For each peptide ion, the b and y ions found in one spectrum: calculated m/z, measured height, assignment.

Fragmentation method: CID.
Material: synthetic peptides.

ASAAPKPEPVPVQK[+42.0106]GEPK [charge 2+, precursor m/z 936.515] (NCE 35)
<peaks>
398.203 (1) (b5)
430.230 (3) (y4)
523.287 (3) (b11^2)
526.298 (2) (b6)
560.822 (4) (y10^2)
600.335 (6) (y5)
673.869 (17) (y12^2)
721.904 (3) (b14^2)
728.394 (4) (y6)
737.917 (3) (y13^2)
752.394 (7) (b8)
786.443 (53) (y14^2)
814.936 (2) (b16^2)
821.962 (10) (y15^2)
857.480 (8) (y16^2)
900.996 (3) (y17^2)
924.515 (40) (y8)
948.515 (12) (b10)
1023.583 (1) (y9)
1120.636 (37) (y10)
1144.636 (5) (b12)
1249.679 (4) (y11)
1272.695 (6) (b13)
1346.731 (100) (y12)
1442.800 (4) (b14)
1474.826 (3) (y13)
1499.822 (2) (b15)
1571.879 (12) (y14)
1628.864 (33) (b16)
</peaks>

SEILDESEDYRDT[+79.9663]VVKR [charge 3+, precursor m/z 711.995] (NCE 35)
<peaks>
217.082 (13) (b2)
330.166 (21) (b3)
341.686 (2) (y5^2)
399.199 (2) (y6^2)
402.282 (5) (y3)
443.250 (8) (b4)
477.250 (2) (y7^2)
501.351 (3) (y4)
558.277 (12) (b5)
616.295 (5) (y9^2)
669.296 (7) (b11^2)
680.816 (13) (y10^2)
682.365 (8) (y5)
687.320 (5) (b6)
724.332 (15) (y11^2)
726.810 (1) (b12^2)
774.352 (3) (b7)
788.854 (19) (y12^2)
797.392 (21) (y6)
846.367 (100) (y13^2)
903.394 (69) (b8)
916.385 (1) (b15^2)
959.451 (33) (y15^2)
980.433 (1) (b16^2)
1018.421 (2) (b9)
1116.556 (1) (y8)
1181.484 (1) (b10)
</peaks>

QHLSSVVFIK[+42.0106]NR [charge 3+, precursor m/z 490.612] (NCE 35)
<peaks>
175.119 (5) (y1)
190.108 (1) (b3^2)
230.137 (3) (y3^2)
277.140 (2) (b5^2)
286.679 (25) (y4^2)
289.162 (35) (y2)
326.674 (5) (b6^2)
360.214 (100) (y5^2)
376.208 (46) (b7^2)
379.209 (2) (b3)
409.748 (29) (y6^2)
449.743 (58) (b8^2)
459.267 (83) (y3)
466.241 (1) (b4)
502.798 (2) (y8^2)
506.285 (47) (b9^2)
546.314 (3) (y9^2)
553.273 (2) (b5)
572.352 (61) (y4)
591.338 (52) (b10^2)
602.856 (4) (y10^2)
648.359 (11) (b11^2)
652.341 (33) (b6)
671.385 (3) (y11^2)
719.420 (95) (y5)
751.410 (55) (b7)
818.488 (3) (y6)
898.478 (25) (b8)
1011.562 (3) (b9)
</peaks>

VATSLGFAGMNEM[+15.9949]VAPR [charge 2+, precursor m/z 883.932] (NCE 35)
<peaks>
272.160 (24) (b3)
343.209 (29) (y3)
359.193 (1) (b4)
442.277 (7) (y4)
472.277 (7) (b5)
510.734 (1) (y9^2)
529.298 (4) (b6)
546.252 (2) (y10^2)
589.313 (12) (y5)
619.786 (2) (y11^2)
648.297 (6) (y12^2)
676.366 (6) (b7)
704.839 (6) (y13^2)
718.355 (12) (y6)
747.404 (17) (b8)
798.879 (20) (y15^2)
804.425 (5) (b9)
832.398 (31) (y7)
834.398 (3) (y16^2)
935.466 (6) (b10)
963.439 (16) (y8)
1020.460 (100) (y9)
1049.508 (4) (b11)
1091.497 (60) (y10)
1178.551 (9) (b12)
1238.566 (23) (y11)
1295.587 (55) (y12)
1325.586 (9) (b13)
1408.671 (4) (y13)
1424.655 (33) (b14)
1495.692 (47) (b15)
1592.745 (2) (b16)
</peaks>

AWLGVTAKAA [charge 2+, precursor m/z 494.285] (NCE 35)
<peaks>
161.092 (10) (y2)
231.140 (1) (y5^2)
258.124 (75) (b2)
289.187 (10) (y3)
360.224 (17) (y4)
365.727 (8) (y8^2)
371.208 (41) (b3)
414.242 (21) (b8^2)
428.229 (16) (b4)
449.761 (95) (b9^2)
458.766 (11) (y9^2)
461.272 (55) (y5)
527.298 (43) (b5)
560.340 (16) (y6)
617.362 (100) (y7)
628.345 (14) (b6)
699.382 (16) (b7)
730.446 (98) (y8)
827.477 (40) (b8)
898.515 (22) (b9)
</peaks>

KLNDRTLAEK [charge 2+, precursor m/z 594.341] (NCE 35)
<peaks>
242.186 (2) (b2)
276.155 (6) (y2)
347.193 (3) (y3)
456.767 (7) (b8^2)
471.256 (24) (b4)
473.751 (6) (y8^2)
521.288 (52) (b9^2)
530.293 (100) (y9^2)
717.425 (23) (y6)
728.405 (1) (b6)
832.452 (5) (y7)
841.489 (15) (b7)
912.526 (18) (b8)
946.495 (14) (y8)
1041.569 (19) (b9)
1059.579 (25) (y9)
</peaks>

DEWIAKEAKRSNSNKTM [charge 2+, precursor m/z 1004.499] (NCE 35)
<peaks>
379.201 (2) (y3)
431.156 (21) (b3)
493.244 (1) (y4)
544.240 (10) (b4)
580.276 (2) (y5)
615.277 (9) (b5)
694.319 (3) (y6)
697.364 (5) (y12^2)
714.865 (2) (b12^2)
732.883 (10) (y13^2)
743.372 (2) (b6)
758.381 (4) (b13^2)
781.351 (11) (y7)
789.425 (11) (y14^2)
815.403 (17) (b14^2)
872.415 (23) (b7)
879.450 (100) (b15^2)
882.465 (39) (y15^2)
929.974 (21) (b16^2)
937.452 (41) (y8)
943.452 (9) (b8)
946.986 (59) (y16^2)
1065.547 (15) (y9)
1071.547 (7) (b9)
1136.584 (35) (y10)
1227.648 (14) (b10)
1265.627 (39) (y11)
1314.680 (4) (b11)
1393.722 (20) (y12)
1428.723 (11) (b12)
1464.759 (22) (y13)
1515.755 (3) (b13)
1577.843 (3) (y14)
1629.798 (6) (b14)
</peaks>

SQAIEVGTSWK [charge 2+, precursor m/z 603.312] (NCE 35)
<peaks>
216.098 (29) (b2)
287.135 (35) (b3)
333.192 (4) (y2)
400.219 (20) (b4)
403.706 (1) (y7^2)
420.224 (11) (y3)
495.766 (1) (y9^2)
521.272 (17) (y4)
529.262 (17) (b5)
559.796 (6) (y10^2)
578.293 (54) (y5)
628.330 (16) (b6)
677.362 (28) (y6)
685.352 (10) (b7)
786.399 (7) (b8)
806.404 (71) (y7)
873.431 (3) (b9)
919.488 (46) (y8)
990.525 (100) (y9)
1059.510 (6) (b10)
</peaks>

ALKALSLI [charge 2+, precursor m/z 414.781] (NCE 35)
<peaks>
132.102 (26) (y1)
185.128 (21) (b2)
245.186 (12) (y2)
313.223 (5) (b3)
322.721 (2) (y6^2)
332.218 (17) (y3)
349.234 (19) (b7^2)
379.263 (1) (y7^2)
384.261 (3) (b4)
445.302 (1) (y4)
497.345 (31) (b5)
516.339 (4) (y5)
584.377 (13) (b6)
644.434 (60) (y6)
697.461 (100) (b7)
</peaks>

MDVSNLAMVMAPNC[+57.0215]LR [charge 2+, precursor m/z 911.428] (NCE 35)
<peaks>
448.234 (1) (y3)
562.277 (1) (y4)
659.329 (100) (y5)
660.302 (35) (b6)
730.366 (82) (y6)
731.339 (28) (b7)
788.394 (2) (y14^2)
845.907 (9) (y15^2)
861.407 (62) (y7)
862.380 (34) (b8)
960.475 (32) (y8)
961.448 (38) (b9)
1091.516 (24) (y9)
1092.489 (42) (b10)
1162.553 (22) (y10)
1163.526 (54) (b11)
1275.637 (3) (y11)
1389.680 (1) (y12)
1476.712 (2) (y13)
1534.652 (2) (b14)
1647.736 (2) (b15)
</peaks>